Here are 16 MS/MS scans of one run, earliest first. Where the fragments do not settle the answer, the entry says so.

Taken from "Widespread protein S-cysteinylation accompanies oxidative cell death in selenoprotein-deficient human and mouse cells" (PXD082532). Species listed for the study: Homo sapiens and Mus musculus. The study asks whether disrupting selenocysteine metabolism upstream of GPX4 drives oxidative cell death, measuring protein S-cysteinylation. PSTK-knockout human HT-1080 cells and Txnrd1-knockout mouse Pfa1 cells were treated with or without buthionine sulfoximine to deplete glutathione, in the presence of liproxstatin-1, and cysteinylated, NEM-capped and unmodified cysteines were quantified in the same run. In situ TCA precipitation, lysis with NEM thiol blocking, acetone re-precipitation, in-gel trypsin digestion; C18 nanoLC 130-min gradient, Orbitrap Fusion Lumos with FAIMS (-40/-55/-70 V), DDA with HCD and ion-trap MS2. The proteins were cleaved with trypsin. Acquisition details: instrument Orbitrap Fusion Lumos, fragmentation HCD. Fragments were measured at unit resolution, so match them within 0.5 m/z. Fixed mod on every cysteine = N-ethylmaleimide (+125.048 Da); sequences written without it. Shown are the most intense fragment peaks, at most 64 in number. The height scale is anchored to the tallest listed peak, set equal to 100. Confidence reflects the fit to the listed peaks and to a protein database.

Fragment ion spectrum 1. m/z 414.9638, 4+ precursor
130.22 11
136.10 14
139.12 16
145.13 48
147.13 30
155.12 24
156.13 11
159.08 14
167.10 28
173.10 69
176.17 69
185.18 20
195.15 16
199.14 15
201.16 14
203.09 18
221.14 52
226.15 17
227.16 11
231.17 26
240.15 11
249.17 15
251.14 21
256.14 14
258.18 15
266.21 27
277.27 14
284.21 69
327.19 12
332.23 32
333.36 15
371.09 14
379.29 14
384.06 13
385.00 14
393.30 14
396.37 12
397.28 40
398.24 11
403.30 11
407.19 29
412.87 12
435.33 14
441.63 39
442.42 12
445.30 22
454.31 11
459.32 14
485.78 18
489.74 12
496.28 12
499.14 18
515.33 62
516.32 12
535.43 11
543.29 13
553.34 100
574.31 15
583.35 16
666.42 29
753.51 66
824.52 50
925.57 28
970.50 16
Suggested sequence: (ac)-RHVFGESDELIGQK (confidence 35%)
Fragment matches: 147.13 [y1]; 199.14 [b1]; 258.18 [y2-NH3]; 332.23 [y3]; 385.00 [b6²⁺]; 407.19 [a3]; 435.33 [b3]; 445.30 [y4 or y8²⁺]; 485.78 [b8²⁺]; 970.50 [b8]

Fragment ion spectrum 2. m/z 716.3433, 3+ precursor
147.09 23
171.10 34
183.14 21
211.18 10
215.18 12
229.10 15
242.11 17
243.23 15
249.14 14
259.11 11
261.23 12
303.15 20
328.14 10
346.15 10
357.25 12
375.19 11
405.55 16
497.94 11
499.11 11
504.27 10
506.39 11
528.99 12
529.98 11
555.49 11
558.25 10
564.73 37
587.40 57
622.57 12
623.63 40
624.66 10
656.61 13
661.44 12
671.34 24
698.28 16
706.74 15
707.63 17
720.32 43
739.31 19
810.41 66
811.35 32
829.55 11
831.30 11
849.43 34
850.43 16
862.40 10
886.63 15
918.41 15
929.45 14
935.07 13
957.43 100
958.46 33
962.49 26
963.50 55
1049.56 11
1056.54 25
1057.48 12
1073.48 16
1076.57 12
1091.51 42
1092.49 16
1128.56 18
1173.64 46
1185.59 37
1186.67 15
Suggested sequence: (+26)-EGRPSGEAFVELESEEEVK (confidence 45%)
Fragment matches: 147.09 [y1]; 357.25 [y3-H2O]; 375.19 [y3]; 504.27 [y4]; 528.99 [b10²⁺]; 720.32 [y6]; 739.31 [b7]; 810.41 [b8]; 811.35 [b8 13C]; 849.43 [y7]; 850.43 [y7 13C]; 957.43 [b9]; 958.46 [b9 13C]; 962.49 [y8]; 1056.54 [b10]; 1057.48 [b10 13C]; 1073.48 [y9-H2O]; 1091.51 [y9]; 1092.49 [y9 13C]; 1185.59 [b11]; 1186.67 [b11 13C]

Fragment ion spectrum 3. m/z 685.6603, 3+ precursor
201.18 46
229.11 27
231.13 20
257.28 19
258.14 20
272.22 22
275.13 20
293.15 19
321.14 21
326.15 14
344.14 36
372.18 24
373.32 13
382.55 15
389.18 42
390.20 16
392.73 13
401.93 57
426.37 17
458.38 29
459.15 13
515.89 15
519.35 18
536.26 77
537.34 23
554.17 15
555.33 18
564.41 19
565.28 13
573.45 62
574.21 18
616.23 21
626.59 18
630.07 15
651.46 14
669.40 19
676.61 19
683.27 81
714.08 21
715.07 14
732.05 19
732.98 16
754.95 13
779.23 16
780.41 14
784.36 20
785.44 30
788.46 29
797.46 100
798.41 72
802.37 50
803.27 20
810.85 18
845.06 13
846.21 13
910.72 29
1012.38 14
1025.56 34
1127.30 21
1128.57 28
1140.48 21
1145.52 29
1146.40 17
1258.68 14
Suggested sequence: (ac)-KKDASDDLDDLNFFNQK (confidence 75%) or KK(ac)DASDDLDDLNFFNQK (confidence 5%) or K(ac)KDASDDLDDLNFFNQK (confidence 5%)
Fragment matches (best match): 258.14 [y2-NH3]; 275.13 [y2]; 344.14 [b6²⁺ or b9³⁺]; 372.18 [y3-NH3]; 389.18 [y3]; 390.20 [y3 13C]; 401.93 [b7²⁺]; 458.38 [b8²⁺ or b12³⁺]; 515.89 [b9²⁺]; 536.26 [y4]; 537.34 [y4 13C]; 555.33 [b5-NH3]; 564.41 [b10-H2O²⁺]; 573.45 [b10²⁺]; 630.07 [b11²⁺]; 669.40 [b6-H2O]; 683.27 [y5]; 784.36 [b7-H2O]; 785.44 [b7-NH3 or y13²⁺]; 797.46 [y6]; 802.37 [b7]; 803.27 [b7 13C]; 1025.56 [y8]; 1140.48 [y9]; 1145.52 [b10]; 1146.40 [b10 13C]; 1258.68 [b11]

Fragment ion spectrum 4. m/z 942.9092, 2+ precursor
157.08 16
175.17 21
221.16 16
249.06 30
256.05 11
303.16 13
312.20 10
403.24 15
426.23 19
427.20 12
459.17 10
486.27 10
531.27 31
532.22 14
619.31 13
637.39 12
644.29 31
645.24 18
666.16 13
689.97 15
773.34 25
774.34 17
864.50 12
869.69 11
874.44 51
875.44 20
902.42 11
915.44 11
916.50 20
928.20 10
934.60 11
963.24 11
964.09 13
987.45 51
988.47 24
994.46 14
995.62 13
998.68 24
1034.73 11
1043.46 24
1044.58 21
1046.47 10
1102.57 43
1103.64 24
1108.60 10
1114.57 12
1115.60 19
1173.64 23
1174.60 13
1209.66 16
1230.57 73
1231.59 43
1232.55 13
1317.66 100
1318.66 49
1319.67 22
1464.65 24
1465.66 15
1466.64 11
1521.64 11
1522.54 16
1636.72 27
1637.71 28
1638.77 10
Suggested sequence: M(ox)TN(deam)GFSGADLTEICQR (confidence 90%)
Precursor mass error: +0.5 ppm
Fragment matches: 157.08 [y1-H2O]; 175.17 [y1]; 221.16 [a2]; 249.06 [b2]; 303.16 [y2]; 403.24 [b4-H2O]; 531.27 [y3]; 532.22 [y3 13C]; 644.29 [y4]; 773.34 [y5]; 874.44 [y6]; 875.44 [y6 13C]; 987.45 [y7]; 988.47 [y7 13C]; 994.46 [b10-NH3]; 1102.57 [y8]; 1103.64 [y8 13C]; 1173.64 [y9]; 1174.60 [y9 13C]; 1230.57 [y10]; 1231.59 [y10 13C]; 1317.66 [y11]; 1318.66 [y11 13C]; 1464.65 [y12]; 1465.66 [y12 13C]; 1521.64 [y13]; 1636.72 [y14]; 1637.71 [y14 13C]

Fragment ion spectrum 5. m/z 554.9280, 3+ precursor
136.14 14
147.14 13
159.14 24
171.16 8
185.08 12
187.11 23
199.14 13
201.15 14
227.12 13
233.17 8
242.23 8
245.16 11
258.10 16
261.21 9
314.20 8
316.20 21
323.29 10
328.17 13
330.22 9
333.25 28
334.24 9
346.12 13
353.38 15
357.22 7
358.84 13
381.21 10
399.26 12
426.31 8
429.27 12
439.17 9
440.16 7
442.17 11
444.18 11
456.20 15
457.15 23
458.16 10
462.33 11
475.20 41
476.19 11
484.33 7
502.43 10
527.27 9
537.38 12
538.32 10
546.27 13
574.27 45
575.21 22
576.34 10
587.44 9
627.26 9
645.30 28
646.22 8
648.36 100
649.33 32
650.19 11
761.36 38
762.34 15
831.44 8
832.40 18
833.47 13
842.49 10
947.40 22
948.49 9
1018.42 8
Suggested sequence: (ac)-MATEVAADALGEEWK (confidence 85%)
Precursor mass error: +0.9 ppm | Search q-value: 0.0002
Fragment matches: 147.14 [y1]; 159.14 [immonium W]; 227.12 [b2-H2O]; 245.16 [b2]; 316.20 [y2-NH3]; 328.17 [b3-H2O]; 333.25 [y2]; 346.12 [b3]; 358.84 [b7²⁺]; 381.21 [y6²⁺]; 457.15 [b4-H2O]; 462.33 [y3]; 475.20 [b4]; 476.19 [b4 13C]; 546.27 [a5]; 574.27 [b5]; 575.21 [b5 13C]; 627.26 [b6-H2O]; 645.30 [b6]; 646.22 [b6 13C]; 648.36 [y5]; 649.33 [y5 13C]; 761.36 [y6]; 762.34 [y6 13C]; 831.44 [b8]; 832.40 [y7]; 947.40 [y8]; 948.49 [y8 13C]; 1018.42 [y9]

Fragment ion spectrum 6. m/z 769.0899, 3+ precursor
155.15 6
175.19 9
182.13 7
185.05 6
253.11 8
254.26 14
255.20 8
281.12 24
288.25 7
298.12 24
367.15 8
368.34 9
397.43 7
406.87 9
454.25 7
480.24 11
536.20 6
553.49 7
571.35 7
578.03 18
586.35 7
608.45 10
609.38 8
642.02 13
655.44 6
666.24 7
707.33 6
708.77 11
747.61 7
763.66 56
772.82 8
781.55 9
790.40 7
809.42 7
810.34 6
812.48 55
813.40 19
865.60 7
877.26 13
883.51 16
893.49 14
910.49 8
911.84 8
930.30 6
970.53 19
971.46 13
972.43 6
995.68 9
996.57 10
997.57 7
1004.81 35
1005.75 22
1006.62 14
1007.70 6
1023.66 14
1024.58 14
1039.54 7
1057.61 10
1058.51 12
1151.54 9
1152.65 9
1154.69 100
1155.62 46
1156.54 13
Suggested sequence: unidentified

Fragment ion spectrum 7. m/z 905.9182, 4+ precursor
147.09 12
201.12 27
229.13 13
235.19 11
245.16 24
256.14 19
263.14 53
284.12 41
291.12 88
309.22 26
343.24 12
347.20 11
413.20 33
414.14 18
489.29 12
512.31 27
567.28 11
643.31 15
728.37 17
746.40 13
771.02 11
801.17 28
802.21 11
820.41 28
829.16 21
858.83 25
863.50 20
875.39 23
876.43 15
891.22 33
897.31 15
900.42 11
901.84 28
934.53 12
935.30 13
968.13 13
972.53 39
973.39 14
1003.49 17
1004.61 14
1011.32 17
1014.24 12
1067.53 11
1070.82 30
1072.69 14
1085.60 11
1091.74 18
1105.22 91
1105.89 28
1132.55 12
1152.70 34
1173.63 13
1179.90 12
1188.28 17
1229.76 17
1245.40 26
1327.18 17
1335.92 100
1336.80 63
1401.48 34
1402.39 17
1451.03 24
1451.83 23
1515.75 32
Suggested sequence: (ac)-EHPWEVMPDLYFYRDPEEIEKEEQAAAEK (confidence 45%)
Fragment matches: 147.09 [y1]; 245.16 [y5²⁺]; 291.12 [b2-H2O]; 309.22 [b2]; 347.20 [y3]; 489.29 [y5]; 728.37 [y7-H2O or y18³⁺]; 746.40 [y7]; 801.17 [y14²⁺]; 820.41 [b6]; 858.83 [y15²⁺ or y21³⁺]; 875.39 [y8]; 876.43 [y8 13C]; 891.22 [y22³⁺]; 901.84 [p-H2O⁴⁺]; 1003.49 [y9]; 1011.32 [b15²⁺]; 1072.69 [y26³⁺]; 1091.74 [y18²⁺]; 1105.22 [y27³⁺]; 1132.55 [y10]; 1229.76 [y20²⁺]; 1245.40 [b19²⁺ or y11]; 1335.92 [y22²⁺]; 1401.48 [y23²⁺]; 1451.03 [y24²⁺]

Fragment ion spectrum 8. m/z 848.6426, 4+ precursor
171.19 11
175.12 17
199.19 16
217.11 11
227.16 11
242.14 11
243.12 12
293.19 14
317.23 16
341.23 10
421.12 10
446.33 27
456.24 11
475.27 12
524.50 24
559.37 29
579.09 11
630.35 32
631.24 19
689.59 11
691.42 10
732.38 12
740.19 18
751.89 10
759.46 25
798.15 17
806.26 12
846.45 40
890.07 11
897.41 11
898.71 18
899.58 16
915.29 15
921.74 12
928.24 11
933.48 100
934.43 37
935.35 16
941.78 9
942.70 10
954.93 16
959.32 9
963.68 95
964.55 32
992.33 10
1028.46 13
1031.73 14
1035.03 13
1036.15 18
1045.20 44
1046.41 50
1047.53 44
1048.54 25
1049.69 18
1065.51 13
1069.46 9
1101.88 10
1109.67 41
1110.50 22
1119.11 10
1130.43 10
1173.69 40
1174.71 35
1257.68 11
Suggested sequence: (ac)-AKVDEFPLCGHMVSDEYEQLSSEALEAAR (confidence 65%)
Fragment matches: 171.19 [b3²⁺]; 175.12 [y1]; 242.14 [b2]; 293.19 [b5²⁺]; 317.23 [y3]; 341.23 [b3]; 446.33 [y4]; 456.24 [b4]; 559.37 [y5]; 630.35 [y6]; 732.38 [b6]; 759.46 [y7]; 798.15 [b13²⁺ or y14²⁺]; 846.45 [y8]; 890.07 [b15-H2O²⁺]; 921.74 [b23³⁺]; 933.48 [y9]; 934.43 [y9 13C]; 963.68 [b16²⁺]; 1036.15 [b17-H2O²⁺]; 1045.20 [b17²⁺]; 1046.41 [y10]; 1109.67 [b18²⁺]; 1173.69 [b19²⁺]

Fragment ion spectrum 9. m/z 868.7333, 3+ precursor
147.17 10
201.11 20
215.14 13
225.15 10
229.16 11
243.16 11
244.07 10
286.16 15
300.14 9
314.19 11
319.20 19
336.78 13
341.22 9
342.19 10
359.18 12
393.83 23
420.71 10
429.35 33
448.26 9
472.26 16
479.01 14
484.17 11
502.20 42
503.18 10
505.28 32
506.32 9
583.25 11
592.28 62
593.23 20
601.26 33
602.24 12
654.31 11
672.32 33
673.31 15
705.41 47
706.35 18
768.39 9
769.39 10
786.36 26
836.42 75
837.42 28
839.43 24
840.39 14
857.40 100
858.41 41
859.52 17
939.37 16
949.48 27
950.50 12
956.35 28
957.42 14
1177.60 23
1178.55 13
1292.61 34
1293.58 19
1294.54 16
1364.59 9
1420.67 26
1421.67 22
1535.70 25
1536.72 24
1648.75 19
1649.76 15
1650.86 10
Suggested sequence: (ac)-AEGSDVANAVLDGADCIMLSGETAK (confidence 40%)
Fragment matches: 147.17 [y1]; 201.11 [y2-NH3]; 215.14 [a2]; 225.15 [b2-H2O]; 243.16 [b2]; 300.14 [b3]; 319.20 [y3]; 336.78 [b7²⁺]; 359.18 [a4]; 393.83 [b8²⁺]; 429.35 [b9²⁺]; 448.26 [y4]; 484.17 [b5-H2O]; 502.20 [b5]; 503.18 [b5 13C]; 505.28 [y5]; 506.32 [y5 13C]; 583.25 [b6-H2O]; 592.28 [y6]; 593.23 [y6 13C]; 601.26 [b6]; 602.24 [b6 13C]; 654.31 [b7-H2O]; 672.32 [b7]; 673.31 [b7 13C]; 705.41 [y7]; 706.35 [y7 13C]; 768.39 [y14²⁺ or b8-H2O]; 769.39 [b8-NH3]; 786.36 [b8]; 836.42 [y8]; 837.42 [y8 13C]; 839.43 [b9-H2O]; 857.40 [b9]; 858.41 [b9 13C]; 939.37 [b10-NH3]; 949.48 [y9]; 956.35 [b10]; 957.42 [b10 13C]; 1177.60 [y10]; 1178.55 [y10 13C]; 1292.61 [y11]; 1293.58 [y11 13C]; 1420.67 [y13]; 1421.67 [y13 13C]; 1535.70 [y14]; 1536.72 [y14 13C]; 1648.75 [y15]; 1649.76 [y15 13C]

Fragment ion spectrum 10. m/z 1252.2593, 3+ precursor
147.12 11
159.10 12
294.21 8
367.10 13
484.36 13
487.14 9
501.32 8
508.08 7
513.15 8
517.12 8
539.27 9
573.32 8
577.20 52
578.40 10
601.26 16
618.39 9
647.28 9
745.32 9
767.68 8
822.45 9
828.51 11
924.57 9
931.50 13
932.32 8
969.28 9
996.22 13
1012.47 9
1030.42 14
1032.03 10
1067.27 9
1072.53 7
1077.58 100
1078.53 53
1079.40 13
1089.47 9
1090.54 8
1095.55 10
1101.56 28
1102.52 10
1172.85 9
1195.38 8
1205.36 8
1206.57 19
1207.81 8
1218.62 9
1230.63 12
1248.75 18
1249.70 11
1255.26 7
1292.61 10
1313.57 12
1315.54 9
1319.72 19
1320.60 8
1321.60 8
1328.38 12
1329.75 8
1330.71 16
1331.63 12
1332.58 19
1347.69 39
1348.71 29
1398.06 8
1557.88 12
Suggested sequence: (carb)-KIGYNPDTVAFVPISGWNGDNM(ox)LEPSANMPWFK (confidence 25%)
Fragment matches: 147.12 [y1]; 159.10 [immonium W]; 294.21 [y2]; 539.27 [y9²⁺]; 577.20 [y4]; 601.26 [b5-H2O]; 822.45 [y6]; 1030.42 [b19²⁺]; 1077.58 [y9]; 1078.53 [y9 13C]; 1206.57 [y10]; 1218.62 [b22²⁺]; 1319.72 [y11]; 1320.60 [y11 13C]; 1330.71 [b12-H2O or b24-H2O²⁺]

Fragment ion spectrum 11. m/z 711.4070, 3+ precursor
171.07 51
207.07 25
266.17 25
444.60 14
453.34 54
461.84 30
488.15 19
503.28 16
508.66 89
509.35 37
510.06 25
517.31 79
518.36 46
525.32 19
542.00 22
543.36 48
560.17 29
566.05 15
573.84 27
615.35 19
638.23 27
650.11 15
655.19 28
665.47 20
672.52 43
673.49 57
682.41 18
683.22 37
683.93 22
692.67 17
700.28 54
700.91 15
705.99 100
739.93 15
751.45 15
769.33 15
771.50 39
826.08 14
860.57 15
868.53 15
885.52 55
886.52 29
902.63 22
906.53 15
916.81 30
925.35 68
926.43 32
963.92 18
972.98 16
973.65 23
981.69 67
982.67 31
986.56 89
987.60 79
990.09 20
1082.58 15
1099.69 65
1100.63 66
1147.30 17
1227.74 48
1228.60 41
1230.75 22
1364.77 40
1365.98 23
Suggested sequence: (ac)-KLEEIIHQITNVEALIAR (confidence 90%)
Precursor mass error: -0.4 ppm | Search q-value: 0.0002
Fragment matches: 171.07 [b1]; 207.07 [b3²⁺]; 266.17 [b2-H2O]; 453.34 [b7²⁺]; 517.31 [b8²⁺]; 543.36 [y5]; 573.84 [b9²⁺]; 615.35 [b10-H2O²⁺]; 672.52 [y6 or b11-H2O²⁺]; 683.22 [y12²⁺]; 739.93 [y13²⁺]; 751.45 [b6-NH3]; 771.50 [y7]; 860.57 [y15²⁺]; 868.53 [y8-NH3]; 885.52 [y8]; 886.52 [y8 13C]; 925.35 [y16²⁺]; 981.69 [y17²⁺]; 986.56 [y9]; 1099.69 [y10]; 1227.74 [y11]; 1228.60 [y11 13C]; 1364.77 [y12]

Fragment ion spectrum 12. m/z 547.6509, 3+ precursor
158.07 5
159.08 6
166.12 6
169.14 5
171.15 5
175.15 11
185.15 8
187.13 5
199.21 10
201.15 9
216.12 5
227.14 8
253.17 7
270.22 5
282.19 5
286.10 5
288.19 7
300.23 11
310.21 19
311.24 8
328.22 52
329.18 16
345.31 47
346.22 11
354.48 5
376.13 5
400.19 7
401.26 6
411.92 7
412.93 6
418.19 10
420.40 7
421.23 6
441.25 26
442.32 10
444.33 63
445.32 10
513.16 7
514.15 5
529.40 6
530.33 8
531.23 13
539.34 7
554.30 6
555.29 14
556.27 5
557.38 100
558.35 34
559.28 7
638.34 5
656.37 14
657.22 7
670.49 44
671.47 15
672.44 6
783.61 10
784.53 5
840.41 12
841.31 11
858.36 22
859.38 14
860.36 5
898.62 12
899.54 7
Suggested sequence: (ac)-VWINTSDIILVGLR (confidence 85%)
Precursor mass error: +0.7 ppm | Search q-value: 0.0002
Fragment matches: 158.07 [y1-NH3]; 159.08 [immonium W]; 175.15 [y1]; 270.22 [y2-H2O]; 288.19 [y2]; 300.23 [a2]; 310.21 [b2-H2O]; 328.22 [b2]; 345.31 [y3]; 441.25 [b3]; 442.32 [b3 13C]; 444.33 [y4]; 445.32 [y4 13C]; 539.34 [y5-H2O]; 555.29 [b4]; 556.27 [b4 13C]; 557.38 [y5]; 558.35 [y5 13C]; 638.34 [b5-H2O]; 656.37 [b5]; 657.22 [b5 13C]; 670.49 [y6]; 671.47 [y6 13C]; 783.61 [y7]; 784.53 [y7 13C]; 840.41 [b7-H2O]; 858.36 [b7]; 859.38 [b7 13C]; 898.62 [y8]; 899.54 [y8 13C]

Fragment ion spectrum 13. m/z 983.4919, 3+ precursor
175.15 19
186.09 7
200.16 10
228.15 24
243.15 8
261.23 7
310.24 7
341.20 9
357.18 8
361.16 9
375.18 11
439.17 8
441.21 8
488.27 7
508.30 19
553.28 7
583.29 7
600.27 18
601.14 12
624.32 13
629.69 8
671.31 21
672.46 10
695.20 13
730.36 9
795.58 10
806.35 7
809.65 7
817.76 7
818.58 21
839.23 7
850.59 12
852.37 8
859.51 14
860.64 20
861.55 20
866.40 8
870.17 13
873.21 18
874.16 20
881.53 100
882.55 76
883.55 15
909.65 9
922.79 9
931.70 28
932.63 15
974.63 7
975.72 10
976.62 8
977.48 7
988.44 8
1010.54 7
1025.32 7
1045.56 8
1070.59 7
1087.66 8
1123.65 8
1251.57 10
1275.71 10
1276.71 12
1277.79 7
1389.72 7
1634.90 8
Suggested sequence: no confident match

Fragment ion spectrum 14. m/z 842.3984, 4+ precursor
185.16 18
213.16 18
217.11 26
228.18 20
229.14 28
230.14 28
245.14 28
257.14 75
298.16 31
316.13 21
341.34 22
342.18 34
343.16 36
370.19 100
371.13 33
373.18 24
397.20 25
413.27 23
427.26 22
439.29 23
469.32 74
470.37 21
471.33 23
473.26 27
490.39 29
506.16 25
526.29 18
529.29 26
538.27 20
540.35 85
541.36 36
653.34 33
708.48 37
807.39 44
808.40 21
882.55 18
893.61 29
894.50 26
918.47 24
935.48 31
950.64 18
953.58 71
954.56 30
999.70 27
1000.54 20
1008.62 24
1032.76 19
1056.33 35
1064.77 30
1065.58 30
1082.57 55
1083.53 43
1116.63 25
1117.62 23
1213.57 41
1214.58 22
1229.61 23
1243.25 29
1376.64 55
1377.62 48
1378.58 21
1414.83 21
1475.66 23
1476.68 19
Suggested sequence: (ac)-VDIVAINDPFIDLNYM(ox)VYMFQYDSTHGK (confidence 85%)
Precursor mass error: +0.6 ppm | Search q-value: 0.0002
Fragment matches: 229.14 [a2]; 257.14 [b2]; 341.34 [y3]; 342.18 [a3]; 370.19 [b3]; 371.13 [b3 13C]; 469.32 [b4]; 470.37 [b4 13C]; 490.39 [b9²⁺]; 529.29 [y5]; 540.35 [b5]; 541.36 [b5 13C]; 653.34 [b6]; 807.39 [y7]; 808.40 [y7 13C]; 882.55 [b8]; 893.61 [y14²⁺]; 918.47 [y8-NH3]; 935.48 [y8]; 950.64 [y15²⁺]; 1064.77 [y17²⁺]; 1082.57 [y9]; 1083.53 [y9 13C]; 1213.57 [y10]; 1214.58 [y10 13C]; 1243.25 [y20²⁺]; 1376.64 [y11]; 1377.62 [y11 13C]; 1475.66 [y12]; 1476.68 [y12 13C]

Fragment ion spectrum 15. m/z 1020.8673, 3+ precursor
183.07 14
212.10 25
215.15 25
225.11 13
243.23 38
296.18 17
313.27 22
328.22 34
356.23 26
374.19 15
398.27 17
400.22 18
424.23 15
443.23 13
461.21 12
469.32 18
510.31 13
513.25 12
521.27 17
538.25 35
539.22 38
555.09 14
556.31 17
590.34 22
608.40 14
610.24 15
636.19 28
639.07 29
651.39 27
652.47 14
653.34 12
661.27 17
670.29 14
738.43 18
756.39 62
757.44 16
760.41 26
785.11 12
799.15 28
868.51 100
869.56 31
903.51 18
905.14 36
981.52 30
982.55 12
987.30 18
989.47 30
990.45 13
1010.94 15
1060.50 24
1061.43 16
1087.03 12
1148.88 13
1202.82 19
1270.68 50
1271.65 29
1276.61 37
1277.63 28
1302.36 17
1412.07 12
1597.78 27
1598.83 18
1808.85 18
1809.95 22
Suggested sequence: (ac)-TVLLSIQALLSAPNPDDPLANDVAEQWK (confidence 90%)
Precursor mass error: -0.5 ppm | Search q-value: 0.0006
Fragment matches: 215.15 [a2]; 225.11 [b2-H2O]; 243.23 [b2]; 328.22 [a3]; 356.23 [b3]; 443.23 [y3-H2O]; 461.21 [y3]; 469.32 [b4]; 538.25 [b5-H2O]; 556.31 [b5]; 590.34 [y4]; 651.39 [b6-H2O]; 652.47 [b6-H2O 13C]; 661.27 [y5]; 760.41 [y6]; 868.51 [b8]; 869.56 [b8 13C]; 905.14 [y16²⁺]; 981.52 [b9]; 982.55 [b9 13C]; 989.47 [y8]; 990.45 [y8 13C]; 1060.50 [y9]; 1061.43 [y9 13C]; 1270.68 [y11]; 1271.65 [y11 13C]; 1597.78 [y14]; 1598.83 [y14 13C]; 1808.85 [y16]; 1809.95 [y16 13C]

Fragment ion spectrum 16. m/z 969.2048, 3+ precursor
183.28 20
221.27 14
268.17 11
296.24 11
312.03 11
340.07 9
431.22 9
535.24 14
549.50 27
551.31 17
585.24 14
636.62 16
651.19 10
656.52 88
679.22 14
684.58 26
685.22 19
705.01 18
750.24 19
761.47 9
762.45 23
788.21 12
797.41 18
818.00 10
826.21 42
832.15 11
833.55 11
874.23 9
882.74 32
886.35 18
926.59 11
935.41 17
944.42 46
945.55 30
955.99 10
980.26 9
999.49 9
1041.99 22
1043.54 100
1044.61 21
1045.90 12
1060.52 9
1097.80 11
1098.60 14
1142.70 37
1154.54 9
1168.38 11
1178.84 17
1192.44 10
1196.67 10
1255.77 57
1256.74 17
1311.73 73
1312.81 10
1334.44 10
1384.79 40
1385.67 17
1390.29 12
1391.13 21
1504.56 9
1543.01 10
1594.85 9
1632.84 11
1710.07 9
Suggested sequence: KAQLVVIAHDVDPIELVVFLPALCR plus a sodium ion in place of a proton (+21.982 Da), site not determined (confidence 90%)
Fragment matches: 221.27 [b4²⁺]; 549.50 [b10²⁺]; 551.31 [b15³⁺]; 656.52 [b12²⁺]; 705.01 [b13²⁺]; 761.47 [b14²⁺]; 797.41 [y6]; 826.21 [b15²⁺]; 882.74 [b16²⁺]; 926.59 [y7-H2O or y24³⁺]; 944.42 [y7]; 945.55 [y7 13C]; 1041.99 [y17²⁺]; 1043.54 [y8]; 1044.61 [y8 13C]; 1142.70 [y9]; 1196.67 [b11]; 1255.77 [y10]; 1256.74 [y10 13C]; 1311.73 [b12]; 1312.81 [b12 13C]; 1384.79 [y11]; 1385.67 [y11 13C]; 1594.85 [y13]; 1710.07 [y14]